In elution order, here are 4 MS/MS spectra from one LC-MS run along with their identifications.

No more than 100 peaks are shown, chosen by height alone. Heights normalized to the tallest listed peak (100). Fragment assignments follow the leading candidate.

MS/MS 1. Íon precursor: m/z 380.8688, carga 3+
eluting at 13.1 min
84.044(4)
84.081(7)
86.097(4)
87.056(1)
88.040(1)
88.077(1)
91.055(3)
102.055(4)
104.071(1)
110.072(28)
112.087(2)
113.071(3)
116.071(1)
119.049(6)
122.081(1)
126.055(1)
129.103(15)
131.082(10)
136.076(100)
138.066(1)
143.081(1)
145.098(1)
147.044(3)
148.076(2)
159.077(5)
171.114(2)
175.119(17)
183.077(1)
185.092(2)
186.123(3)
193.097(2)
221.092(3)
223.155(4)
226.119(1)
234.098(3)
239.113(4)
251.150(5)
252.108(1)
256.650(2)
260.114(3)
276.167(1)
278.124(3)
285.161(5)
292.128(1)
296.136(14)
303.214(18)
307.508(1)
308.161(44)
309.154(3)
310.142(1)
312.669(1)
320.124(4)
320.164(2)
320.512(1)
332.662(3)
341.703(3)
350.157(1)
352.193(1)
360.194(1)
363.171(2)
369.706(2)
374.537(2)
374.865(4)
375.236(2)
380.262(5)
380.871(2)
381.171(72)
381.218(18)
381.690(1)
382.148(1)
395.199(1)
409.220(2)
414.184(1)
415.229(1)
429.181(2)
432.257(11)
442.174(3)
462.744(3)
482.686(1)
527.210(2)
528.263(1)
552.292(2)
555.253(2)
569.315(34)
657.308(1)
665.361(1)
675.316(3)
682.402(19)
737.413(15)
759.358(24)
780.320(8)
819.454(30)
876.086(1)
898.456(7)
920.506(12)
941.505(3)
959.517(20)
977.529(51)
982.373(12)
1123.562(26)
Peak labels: 175.12 [y1+], 303.21 [y2+], 432.26 [y3+], 569.32 [y4+], 285.16 [y4++], 682.40 [y5+], 341.70 [y5++], 819.45 [y6+], 920.51 [y7+], 307.51 [y7+++], 977.53 [y8+], 221.09 [b2+], 415.23 [y3-NH3+], 552.29 [y4-NH3+], 959.52 [y8-H2O+], 193.10 [a2+], 374.87 [precursor-H2O+++], 380.87 [precursor+++], 131.08 [int. GT-CO], 159.08 [int. GT], 223.16 [int. HI-CO], 239.11 [int. TH], 251.15 [int. HI], 278.12 [int. GTH-H2O], 296.14 [int. GTH], 409.22 [int. GTHI], 84.04 [imm(E-H2O)], 84.08 [imm(K-NH3)], 86.10 [imm(L/I)], 102.06 [imm(E)], 110.07 [imm(H)], 112.09 [imm(R-NH3)], 136.08 [imm(Y)]
Peptide call: YGTHIHEKR
ID confidence: very strong
PTMs: none; Stretches of unproven order: none

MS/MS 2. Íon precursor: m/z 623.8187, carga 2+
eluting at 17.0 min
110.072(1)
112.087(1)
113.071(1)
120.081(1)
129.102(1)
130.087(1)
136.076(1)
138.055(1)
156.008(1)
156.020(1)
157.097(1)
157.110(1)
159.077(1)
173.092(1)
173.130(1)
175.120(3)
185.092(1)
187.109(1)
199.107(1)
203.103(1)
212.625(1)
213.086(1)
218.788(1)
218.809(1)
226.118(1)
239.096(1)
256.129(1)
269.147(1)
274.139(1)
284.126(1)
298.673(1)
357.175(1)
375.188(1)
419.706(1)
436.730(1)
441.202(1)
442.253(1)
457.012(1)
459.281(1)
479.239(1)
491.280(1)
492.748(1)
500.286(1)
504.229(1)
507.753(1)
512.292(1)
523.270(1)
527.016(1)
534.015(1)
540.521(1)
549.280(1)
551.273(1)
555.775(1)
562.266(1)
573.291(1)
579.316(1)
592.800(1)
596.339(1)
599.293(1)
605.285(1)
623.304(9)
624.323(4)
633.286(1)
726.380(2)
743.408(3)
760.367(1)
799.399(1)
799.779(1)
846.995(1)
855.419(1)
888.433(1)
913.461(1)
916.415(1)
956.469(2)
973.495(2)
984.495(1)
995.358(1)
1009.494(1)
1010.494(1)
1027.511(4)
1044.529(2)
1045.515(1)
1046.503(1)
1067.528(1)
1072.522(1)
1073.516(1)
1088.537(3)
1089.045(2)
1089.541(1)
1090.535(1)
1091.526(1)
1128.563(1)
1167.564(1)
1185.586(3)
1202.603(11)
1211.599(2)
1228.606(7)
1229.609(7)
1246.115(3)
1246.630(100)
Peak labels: 175.12 [y1+], 459.28 [y3+], 596.34 [y4+], 743.41 [y5+], 436.73 [y6++], 973.50 [y7+], 1044.53 [y8+], 573.29 [y9++], 203.10 [b2+], 274.14 [b3+], 375.19 [b4+], 504.23 [b5+], 916.42 [b8+], 1072.52 [b9+], 157.11 [y1-H2O+], 442.25 [y3-NH3+], 579.32 [y4-NH3+], 726.38 [y5-NH3+], 855.42 [y6-NH3+], 956.47 [y7-NH3+], 1027.51 [y8-NH3+], 1128.56 [y9-NH3+], 185.09 [b2-H2O+], 256.13 [b3-H2O+], 357.18 [b4-H2O+], 633.29 [b6-H2O+], 1246.63 [precursor+], 110.07 [imm(H)], 112.09 [imm(R-NH3)], 120.08 [imm(F)]
Peptide call: TTATEFHQRR
ID confidence: strong
PTMs: none; Stretches of unproven order: none

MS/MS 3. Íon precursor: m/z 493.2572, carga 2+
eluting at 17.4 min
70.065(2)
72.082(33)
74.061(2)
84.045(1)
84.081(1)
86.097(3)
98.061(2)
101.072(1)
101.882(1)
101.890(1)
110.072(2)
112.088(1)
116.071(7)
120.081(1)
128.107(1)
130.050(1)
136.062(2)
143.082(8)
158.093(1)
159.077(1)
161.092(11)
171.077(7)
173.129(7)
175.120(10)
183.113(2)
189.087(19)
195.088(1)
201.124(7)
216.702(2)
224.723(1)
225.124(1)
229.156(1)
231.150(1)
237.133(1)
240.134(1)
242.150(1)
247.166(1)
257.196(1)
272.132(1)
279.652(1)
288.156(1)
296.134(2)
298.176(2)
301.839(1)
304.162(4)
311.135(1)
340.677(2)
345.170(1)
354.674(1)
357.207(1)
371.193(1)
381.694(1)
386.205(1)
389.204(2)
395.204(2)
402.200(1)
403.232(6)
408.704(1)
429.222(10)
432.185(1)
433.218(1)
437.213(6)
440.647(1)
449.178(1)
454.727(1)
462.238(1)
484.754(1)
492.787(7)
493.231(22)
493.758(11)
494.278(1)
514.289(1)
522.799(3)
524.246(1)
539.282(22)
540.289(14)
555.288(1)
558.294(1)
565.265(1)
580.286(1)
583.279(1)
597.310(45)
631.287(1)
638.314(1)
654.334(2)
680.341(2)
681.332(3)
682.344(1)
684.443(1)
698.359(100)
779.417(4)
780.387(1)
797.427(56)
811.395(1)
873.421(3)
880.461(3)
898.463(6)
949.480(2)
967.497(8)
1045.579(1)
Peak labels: 175.12 [y1+], 304.16 [y2+], 403.23 [y3+], 597.31 [y5+], 698.36 [y6+], 797.43 [y7+], 189.09 [b2+], 288.16 [b3+], 389.20 [b4+], 583.28 [b6+], 811.40 [b8+], 158.09 [y1-NH3+], 386.21 [y3-NH3+], 580.29 [y5-NH3+], 681.33 [y6-NH3+], 340.68 [y6-H2O++], 779.42 [y7-H2O+], 880.46 [y8-H2O+], 171.08 [b2-H2O+], 371.19 [b4-H2O+], 161.09 [a2+], 555.29 [a6+], 159.08 [int. TG], 173.13 [int. TV-CO], 183.11 [int. TV-H2O], 195.09 [int. GH], 201.12 [int. TV], 237.13 [int. HV], 296.13 [int. TGH], 395.20 [int. VTGH], 72.08 [imm(V)], 74.06 [imm(T)], 84.05 [imm(E-H2O)], 110.07 [imm(H)], 112.09 [imm(R-NH3)]
Peptide call: STVTGHVER
ID confidence: very strong
PTMs: none; Stretches of unproven order: S1-T2, G5-H6

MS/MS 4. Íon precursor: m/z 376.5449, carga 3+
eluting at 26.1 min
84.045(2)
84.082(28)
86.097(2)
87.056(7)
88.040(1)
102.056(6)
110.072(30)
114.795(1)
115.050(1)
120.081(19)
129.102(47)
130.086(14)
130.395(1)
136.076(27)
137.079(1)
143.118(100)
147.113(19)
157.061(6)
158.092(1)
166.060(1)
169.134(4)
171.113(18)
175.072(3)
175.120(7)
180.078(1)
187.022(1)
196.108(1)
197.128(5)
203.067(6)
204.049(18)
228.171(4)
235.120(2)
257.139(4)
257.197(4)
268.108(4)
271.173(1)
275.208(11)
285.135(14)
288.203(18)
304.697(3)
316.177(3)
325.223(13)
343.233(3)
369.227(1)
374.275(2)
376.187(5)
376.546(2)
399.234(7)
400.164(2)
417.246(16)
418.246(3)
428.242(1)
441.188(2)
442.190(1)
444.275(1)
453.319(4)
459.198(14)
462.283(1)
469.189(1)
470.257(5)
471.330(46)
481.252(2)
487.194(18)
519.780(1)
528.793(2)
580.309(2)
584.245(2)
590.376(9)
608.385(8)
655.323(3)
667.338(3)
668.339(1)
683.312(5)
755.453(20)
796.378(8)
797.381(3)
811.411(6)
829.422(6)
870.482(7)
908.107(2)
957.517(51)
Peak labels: 147.11 [y1+], 275.21 [y2+], 374.28 [y3+], 471.33 [y4+], 608.39 [y5+], 304.70 [y5++], 755.45 [y6+], 870.48 [y7+], 957.52 [y8+], 528.79 [y9++], 171.11 [b2+], 129.10 [y1-H2O+], 130.09 [y1-NH3+], 257.20 [y2-H2O+], 453.32 [y4-H2O+], 470.26 [y8-H2O++], 143.12 [a2+], 376.55 [precursor+++], 169.13 [int. PV-CO], 175.07 [int. SD-CO], 197.13 [int. PV], 203.07 [int. SD], 228.17 [int. VK], 235.12 [int. HP], 257.14 [int. FH-CO], 285.14 [int. FH], 325.22 [int. PVK], 400.16 [int. DFH], 462.28 [int. HPVK], 481.25 [int. FHPV], 487.19 [int. SDFH], 84.08 [imm(K-NH3)], 88.04 [imm(D)], 110.07 [imm(H)], 120.08 [imm(F)]
Peptide call: AVSDFHPVKK
ID confidence: very strong
PTMs: none; Stretches of unproven order: none
Probably co-isolated: NSKESYELR/3 at m/z 375.86, with 175.12 [y1+], 288.20 [y2+], 417.25 [y3+], 580.31 [y4+], 667.34 [y5+], 796.38 [y6+]

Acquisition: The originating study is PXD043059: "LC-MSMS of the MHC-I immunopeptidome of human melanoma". The sample derives from Homo sapiens. Experimental condition: extract: MHC class I immunoprecipitated peptides. The analysis was done without digesting the sample with a protease. Instrument: orbitrap.